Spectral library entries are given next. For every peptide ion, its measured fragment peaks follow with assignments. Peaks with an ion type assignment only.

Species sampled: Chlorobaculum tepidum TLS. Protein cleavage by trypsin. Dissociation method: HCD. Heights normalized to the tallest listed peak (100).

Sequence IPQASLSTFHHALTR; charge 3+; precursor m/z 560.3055
183.149 70 a2
198.123 20 internal PQ-CO
201.123 44 internal SL
211.144 48 b2
226.118 65 internal PQ
297.156 17 internal PQA
299.176 22 y5^2
367.707 15 y6^2
460.288 48 y4
491.766 13 y8^2
522.611 75 y14^3
535.279 32 y9^2
591.823 22 y10^2
597.348 100 y5
635.339 45 y11^2
670.858 98 y12^2
725.880 16 y13-H2O^2
726.376 75 y13-NH3^2
734.404 43 y6
734.886 20 y13^2
735.393 23 y13^2 13C
783.412 24 y14^2
881.470 21 y7
982.522 24 y8
1069.557 33 y9
1269.663 14 y11
Probability correct: 0.99